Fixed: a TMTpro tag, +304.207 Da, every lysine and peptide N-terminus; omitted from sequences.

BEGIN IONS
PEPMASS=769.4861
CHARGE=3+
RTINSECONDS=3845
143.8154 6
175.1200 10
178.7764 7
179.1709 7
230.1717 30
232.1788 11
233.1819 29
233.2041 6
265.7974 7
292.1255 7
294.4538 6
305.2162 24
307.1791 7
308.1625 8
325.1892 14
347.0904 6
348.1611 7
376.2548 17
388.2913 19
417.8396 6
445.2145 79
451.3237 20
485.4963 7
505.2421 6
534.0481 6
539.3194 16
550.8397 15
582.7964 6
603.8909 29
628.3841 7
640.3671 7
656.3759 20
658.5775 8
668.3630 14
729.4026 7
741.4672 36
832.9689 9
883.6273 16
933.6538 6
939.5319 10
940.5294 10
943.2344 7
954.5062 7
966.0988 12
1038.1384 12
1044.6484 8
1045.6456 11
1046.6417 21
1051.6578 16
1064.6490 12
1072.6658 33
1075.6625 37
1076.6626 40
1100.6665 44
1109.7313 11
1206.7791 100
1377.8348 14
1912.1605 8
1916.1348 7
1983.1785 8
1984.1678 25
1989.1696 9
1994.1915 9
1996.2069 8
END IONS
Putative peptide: AYEKPPEKK
Conf.: 0.99
Molecular formula: C82[13C]28H180N16[15N]8O27
Bonds covered: 7 of 8
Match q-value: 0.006
Source protein: Interleukin enhancer-binding factor 2 (Ilf2, Q9CXY6)
Species: Mus musculus
Precursor neutral mass: 2305.436 Da
Residues the ladder does not order: P6-E7
Matched peaks:
1206.7791,y5
1100.6665,b4
603.8909,y5++
305.2162,intact tag
451.3237,y1
376.2548,b1
883.6273,y2
539.3194,b2
550.8397,b4++
668.3630,b3
966.0988,y8++
1109.7313,y4
640.3671,a3

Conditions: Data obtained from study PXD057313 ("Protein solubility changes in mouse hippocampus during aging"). The biological material was derived from Mus musculus. Hippocampal tissue fractions run on short gels, in-gel trypsin digestion, TMT18-plex labelling, pooled, basic pH RP fractionation, nano C18 90 min gradient LC-MS/MS on Orbitrap Exploris 480, data-dependent HCD. Proteolytic enzyme: trypsin. Fragmentation was carried out by HCD, with Orbitrap Exploris 480 as the instrument.